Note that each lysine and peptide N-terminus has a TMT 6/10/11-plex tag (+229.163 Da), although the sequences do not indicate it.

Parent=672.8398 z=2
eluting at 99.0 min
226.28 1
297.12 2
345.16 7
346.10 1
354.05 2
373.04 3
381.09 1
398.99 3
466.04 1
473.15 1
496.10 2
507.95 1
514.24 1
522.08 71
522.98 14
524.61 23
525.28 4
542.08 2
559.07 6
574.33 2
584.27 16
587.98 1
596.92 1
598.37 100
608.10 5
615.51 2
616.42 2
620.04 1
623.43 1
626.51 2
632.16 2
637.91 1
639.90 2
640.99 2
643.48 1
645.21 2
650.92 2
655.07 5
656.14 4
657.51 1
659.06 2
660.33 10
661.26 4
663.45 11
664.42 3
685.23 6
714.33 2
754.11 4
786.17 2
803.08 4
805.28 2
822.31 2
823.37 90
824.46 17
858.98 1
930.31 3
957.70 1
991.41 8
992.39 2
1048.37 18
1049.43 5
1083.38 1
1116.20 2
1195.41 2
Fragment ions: y2 297.12 | y5 522.08 | y5 13C 522.98 | b3 559.07 | a4 632.16 | b4 660.33 | b4 13C 661.26 | p-18(2+) 663.45 | y6 685.23 | y7 786.17 | b5-18 805.28 | b5 823.37 | b5 13C 824.46 | b7 991.41 | b7 13C 992.39 | b8 1048.37 | b8 13C 1049.43
Top hit: TDITYPAGFM
Match confidence: 99%
PTMs: only the fixed ones; Monoisotopic mass: 1343.6634 Da; Mass error: +1.2 ppm; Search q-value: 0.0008; Source protein: Small ribosomal subunit protein eS4, X isoform (RPS4X, P62701); Species: Homo sapiens; Specificity: one end was not made by the enzyme

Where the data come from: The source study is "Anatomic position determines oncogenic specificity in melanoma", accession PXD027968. Sample from Homo sapiens. Conditions of this sample: strain: WM3918; material: melanoma cells; genotype: CRKL overexpression; extract: anti-V5 immunoprecipitation; multiplexed groups: V5-tagged CRKL bait (6 replicates) and untagged CRKL control (5 replicates). The digest was prepared with trypsin. Instrument: Orbitrap Fusion Lumos; fragmentation: CID. The fragment scans are low resolution (about ±0.5 m/z).